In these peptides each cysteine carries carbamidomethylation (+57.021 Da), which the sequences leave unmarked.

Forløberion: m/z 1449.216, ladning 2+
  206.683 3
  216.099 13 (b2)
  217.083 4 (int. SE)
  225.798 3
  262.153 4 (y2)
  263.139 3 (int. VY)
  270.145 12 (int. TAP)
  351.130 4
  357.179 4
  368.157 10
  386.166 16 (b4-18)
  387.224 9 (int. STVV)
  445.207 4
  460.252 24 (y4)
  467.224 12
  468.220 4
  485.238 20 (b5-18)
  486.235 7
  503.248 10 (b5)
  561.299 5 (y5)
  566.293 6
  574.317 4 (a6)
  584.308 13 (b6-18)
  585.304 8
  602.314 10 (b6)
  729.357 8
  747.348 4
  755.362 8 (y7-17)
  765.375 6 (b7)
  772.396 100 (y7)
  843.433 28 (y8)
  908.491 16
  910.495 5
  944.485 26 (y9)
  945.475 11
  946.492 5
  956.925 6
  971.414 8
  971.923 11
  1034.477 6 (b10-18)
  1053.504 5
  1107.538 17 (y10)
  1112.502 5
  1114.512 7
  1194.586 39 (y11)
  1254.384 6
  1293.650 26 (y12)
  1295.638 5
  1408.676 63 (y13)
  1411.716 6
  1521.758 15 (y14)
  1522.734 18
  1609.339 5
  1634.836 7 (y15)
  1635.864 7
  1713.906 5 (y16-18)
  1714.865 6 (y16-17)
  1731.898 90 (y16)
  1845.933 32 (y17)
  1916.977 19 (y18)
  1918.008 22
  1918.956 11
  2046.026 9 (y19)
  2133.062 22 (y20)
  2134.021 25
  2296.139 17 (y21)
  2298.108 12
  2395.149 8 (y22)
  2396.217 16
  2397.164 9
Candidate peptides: {"SQSTVVYSEANPLIDVSYTAPNTPTSR": "99%"}
PTMs: none
Formula: C125H197N33O46
Share of listed intensity explained: 70%
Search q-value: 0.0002
Measured neutral mass: 2896.417 Da

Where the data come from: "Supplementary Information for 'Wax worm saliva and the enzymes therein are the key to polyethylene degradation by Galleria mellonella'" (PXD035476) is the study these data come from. Material from Galleria mellonella was analysed. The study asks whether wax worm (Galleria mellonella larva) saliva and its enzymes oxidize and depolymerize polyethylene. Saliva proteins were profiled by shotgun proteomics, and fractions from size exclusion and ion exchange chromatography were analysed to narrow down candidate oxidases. Saliva diluted in Tris-Cl/NaCl/DTT/glycerol buffer; tryptic peptides separated on Easy-nLC 1000 with PepMap C18 (15 cm), 60 min gradient; Q Exactive HF, data-dependent top-15 HCD, positive mode; Sequest/Proteome Discoverer search. Proteolysis: trypsin. The instrument was Q Exactive HF.